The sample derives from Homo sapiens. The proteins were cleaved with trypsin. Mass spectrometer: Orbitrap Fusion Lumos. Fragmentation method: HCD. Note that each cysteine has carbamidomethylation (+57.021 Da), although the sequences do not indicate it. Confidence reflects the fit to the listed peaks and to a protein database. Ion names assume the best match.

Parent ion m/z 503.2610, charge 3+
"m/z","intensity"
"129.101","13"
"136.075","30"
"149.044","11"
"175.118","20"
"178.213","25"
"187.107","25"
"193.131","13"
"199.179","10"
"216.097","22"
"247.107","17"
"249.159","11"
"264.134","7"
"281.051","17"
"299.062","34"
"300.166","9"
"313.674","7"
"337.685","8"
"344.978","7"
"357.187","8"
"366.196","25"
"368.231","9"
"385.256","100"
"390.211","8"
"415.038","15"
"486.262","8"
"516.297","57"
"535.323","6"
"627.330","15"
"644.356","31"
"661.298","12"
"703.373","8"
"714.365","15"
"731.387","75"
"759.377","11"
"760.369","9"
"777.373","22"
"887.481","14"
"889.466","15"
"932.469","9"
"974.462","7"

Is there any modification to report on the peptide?
Yes, the peptide carries a diglycine remnant of ubiquitin on K4.

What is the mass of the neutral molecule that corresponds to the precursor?
1506.761 Da [(m/z − 1.00728) × 3].

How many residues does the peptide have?
It has 12 residues.

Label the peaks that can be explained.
{"imm. Y": 136.08, "y1": 175.12, "internal VS": 187.11, "y3^2": 193.13, "internal SQ": 216.10, "a2": 264.13, "internal K[GG]G": 300.17, "y6-H2O^2": 357.19, "y6^2": 366.20, "y3-NH3": 368.23, "y3": 385.26, "y4": 516.30, "y5-NH3": 627.33, "y5": 644.36, "b5-NH3": 661.30, "y6-NH3": 714.37, "y6": 731.39, "b6-H2O": 759.38, "b6-NH3": 760.37, "y8": 887.48, "b8-H2O": 974.46}

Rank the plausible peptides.
  QYSK[GG]GVSQMPLR	0.99